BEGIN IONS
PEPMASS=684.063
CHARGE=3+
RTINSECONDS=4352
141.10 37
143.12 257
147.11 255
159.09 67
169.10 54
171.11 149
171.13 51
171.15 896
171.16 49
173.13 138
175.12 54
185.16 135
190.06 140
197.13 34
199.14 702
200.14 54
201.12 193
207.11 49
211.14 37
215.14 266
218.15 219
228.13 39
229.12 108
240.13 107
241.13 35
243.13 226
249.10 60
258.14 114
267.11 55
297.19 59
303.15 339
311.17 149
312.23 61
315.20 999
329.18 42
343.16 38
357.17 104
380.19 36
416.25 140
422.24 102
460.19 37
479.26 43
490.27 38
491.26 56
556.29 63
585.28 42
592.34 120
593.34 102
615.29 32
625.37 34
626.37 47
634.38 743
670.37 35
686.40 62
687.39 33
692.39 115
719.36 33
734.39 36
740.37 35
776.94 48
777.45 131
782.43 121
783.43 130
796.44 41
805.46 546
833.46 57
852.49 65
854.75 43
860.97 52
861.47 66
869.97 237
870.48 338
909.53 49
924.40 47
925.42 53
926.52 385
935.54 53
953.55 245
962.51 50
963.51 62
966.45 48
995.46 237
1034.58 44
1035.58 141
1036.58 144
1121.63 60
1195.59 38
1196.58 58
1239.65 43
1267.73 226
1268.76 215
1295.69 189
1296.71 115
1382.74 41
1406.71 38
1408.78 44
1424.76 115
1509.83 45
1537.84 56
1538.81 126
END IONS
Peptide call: VVLEGGIDPILRGLMATPAK
Certainty: probable, 90%
Modified residues: none | Calculated monoisotopic mass: 2049.1656 Da | Cleavages seen: 9 of 19 | Measured neutral mass: 2049.167 Da | Order not fixed by the main ion series: G6-D8, P9-A16
Explained peaks: 147.11: y1, 218.15: y2, 315.20: y3, 416.25: y4, 634.38: y12(2+), 776.94: y15(2+), 805.46: y16(2+), 869.97: y17(2+), 926.52: y18(2+), 199.14: b2, 312.23: b3, 783.43: b8, 200.14: y2-18, 201.12: y2-17, 297.19: y3-18, 625.37: y12-18(2+), 796.44: y16-18(2+), 860.97: y17-18(2+), 861.47: y17-17(2+), 171.15: a2, 141.10: PA-28 internal, 143.12: GI-28 internal, 169.10: PA internal, 171.11: GI internal, 211.14: PI internal, 215.14: LE-28 internal, 228.13: GGI internal, 229.12: ID internal, 243.13: LE internal, 343.16: GGID internal, 357.17: LEGG internal

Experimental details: The sample is from Homo sapiens. Conditions of this sample: material: urine; method: MStern blot, Q Exactive, 75 min gradient, DDA. The proteins underwent trypsin digestion. Spectra were acquired by HCD fragmentation.